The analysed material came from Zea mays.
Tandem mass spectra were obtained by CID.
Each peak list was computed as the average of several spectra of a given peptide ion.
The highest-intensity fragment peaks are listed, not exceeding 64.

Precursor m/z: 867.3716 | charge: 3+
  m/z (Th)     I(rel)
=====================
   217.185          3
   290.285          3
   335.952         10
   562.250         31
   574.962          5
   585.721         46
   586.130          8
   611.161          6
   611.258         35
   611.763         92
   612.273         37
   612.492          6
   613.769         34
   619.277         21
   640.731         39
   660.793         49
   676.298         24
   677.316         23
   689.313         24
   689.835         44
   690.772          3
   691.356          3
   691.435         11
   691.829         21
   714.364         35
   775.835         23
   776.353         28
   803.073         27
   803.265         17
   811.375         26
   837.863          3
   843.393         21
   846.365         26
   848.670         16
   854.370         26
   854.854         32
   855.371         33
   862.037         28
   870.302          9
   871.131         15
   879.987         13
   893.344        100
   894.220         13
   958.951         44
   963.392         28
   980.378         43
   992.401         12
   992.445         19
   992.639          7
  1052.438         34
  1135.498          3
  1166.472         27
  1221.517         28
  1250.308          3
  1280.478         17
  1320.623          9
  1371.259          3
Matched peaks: 562.25 (y6), 619.28 (y7), 676.30 (y8), 893.34 (y10), 980.38 (y11), 1166.47 (y13), 1280.48 (y15), 640.73 (y15(2+)), 714.36 (b7), 843.39 (b8), 1221.52 (b11), 611.26 (b11(2+)), 1320.62 (b12), 660.79 (b12(2+)), 689.31 (b13(2+)), 854.37 (b17(2+)), 963.39 (y11-NH3), 870.30 (y19-H2O(2+))
Likeliest peptide: ALSHPAHEFC[Carbamidomethyl]AVGGDASGC[Carbamidomethyl]GGGGDGTR
Posterior probability: 90%
PTMs: carbamidomethylation on C10 and carbamidomethylation on C19
Elemental formula: C104H158N36O39S2
Calculated mass: 2599.0928 Da
Backbone bonds with an ion: 11 of 26